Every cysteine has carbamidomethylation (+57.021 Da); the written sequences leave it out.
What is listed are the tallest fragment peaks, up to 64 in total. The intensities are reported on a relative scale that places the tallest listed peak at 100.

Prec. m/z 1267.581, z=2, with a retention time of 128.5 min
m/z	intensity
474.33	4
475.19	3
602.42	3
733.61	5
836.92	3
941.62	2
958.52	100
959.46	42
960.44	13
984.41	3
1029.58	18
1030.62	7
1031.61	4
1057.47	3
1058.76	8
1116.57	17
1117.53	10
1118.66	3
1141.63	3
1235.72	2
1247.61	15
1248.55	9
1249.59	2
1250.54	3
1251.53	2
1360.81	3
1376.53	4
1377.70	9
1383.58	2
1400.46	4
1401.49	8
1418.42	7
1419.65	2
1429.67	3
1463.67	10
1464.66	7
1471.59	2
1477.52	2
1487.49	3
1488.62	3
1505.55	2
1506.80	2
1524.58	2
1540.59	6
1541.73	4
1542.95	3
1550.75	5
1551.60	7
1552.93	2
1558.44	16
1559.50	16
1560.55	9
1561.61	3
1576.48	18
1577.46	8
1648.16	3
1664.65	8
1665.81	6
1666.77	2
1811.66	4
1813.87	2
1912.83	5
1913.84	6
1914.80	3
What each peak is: 958.52 y8, 959.46 y8+i, 1029.58 y9, 1576.48 b15, 1116.57 y10, 1247.61 y11, 1117.53 y10+i, 1463.67 y13, 1248.55 y11+i, 1664.65 y15, 1401.49 b13-NH3, 1577.46 b15+i, 1030.62 y9+i, 1464.66 y13+i, 1418.42 b13, 1665.81 y15+i, 1913.84 y17+i, 1912.83 y17, 1550.75 y14, 474.33 y4, 1400.46 b13-H2O, 1488.62 b14-NH3, 1487.49 b14-H2O, 602.42 y5, 984.41 b9, 1505.55 b14
Candidate sequences:
  SFGAMQTFNSSEMSAPQMQSVLR (secure)
Chemical formula: C106H168N30O36S3
Theoretical neutral mass: 2533.1400 Da
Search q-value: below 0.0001
Order not shown by the fragments: S1-Q6, T7-F8, S11-E12, P16-M18, S20-R23

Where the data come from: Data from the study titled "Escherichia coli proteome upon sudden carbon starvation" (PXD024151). Derived from Escherichia coli. Recorded for this sample: material: cells. The protein sample was treated with trypsin for digestion. How were the spectra acquired? On LTQ Orbitrap Elite, using CID. The fragment scans are low resolution (about ±0.5 m/z).